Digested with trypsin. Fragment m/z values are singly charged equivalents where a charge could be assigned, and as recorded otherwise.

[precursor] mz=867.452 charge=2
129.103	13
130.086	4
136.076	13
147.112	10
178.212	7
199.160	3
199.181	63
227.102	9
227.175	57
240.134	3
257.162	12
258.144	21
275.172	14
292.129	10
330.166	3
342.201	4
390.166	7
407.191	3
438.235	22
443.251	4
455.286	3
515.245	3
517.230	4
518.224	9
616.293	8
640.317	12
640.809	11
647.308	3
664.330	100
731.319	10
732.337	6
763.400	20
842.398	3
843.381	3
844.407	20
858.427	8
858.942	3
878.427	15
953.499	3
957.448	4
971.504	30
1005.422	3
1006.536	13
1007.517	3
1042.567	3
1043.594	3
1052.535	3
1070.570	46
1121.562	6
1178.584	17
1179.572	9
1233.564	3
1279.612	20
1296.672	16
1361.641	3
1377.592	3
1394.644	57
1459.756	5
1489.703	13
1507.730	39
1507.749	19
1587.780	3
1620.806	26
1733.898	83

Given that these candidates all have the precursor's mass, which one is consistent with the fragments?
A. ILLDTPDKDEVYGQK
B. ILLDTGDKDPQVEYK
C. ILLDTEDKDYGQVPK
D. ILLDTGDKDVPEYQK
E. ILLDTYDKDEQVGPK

Candidate D: ILLDTGDKDVPEYQK.

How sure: confident
Matched peaks: 129.103 (y1-18); 130.086 (y1-17); 136.076 (immonium Y); 147.112 (y1); 199.181 (a2); 227.102 (internal PE); 227.175 (b2); 257.162 (y2-18); 258.144 (y2-17); 275.172 (y2); 292.129 (internal YQ); 330.166 (internal LDT); 342.201 (internal LLD); 390.166 (internal PEY); 438.235 (y3); 443.251 (internal LLDT); 455.286 (b4); 518.224 (internal PEYQ); 640.317 (y11(2+)); 647.308 (y5-17); 664.330 (y5); 763.400 (y6); 858.942 (precursor-17(2+)); 878.427 (y7); 953.499 (b9-18); 971.504 (b9); 1006.536 (y8); 1070.570 (b10); 1121.562 (y9); 1178.584 (y10); 1279.612 (y11); 1296.672 (b12); 1394.644 (y12); 1459.756 (b13); 1489.703 (y13-18); 1507.730 (y13); 1587.780 (b14); 1620.806 (y14); 1733.898 (precursor)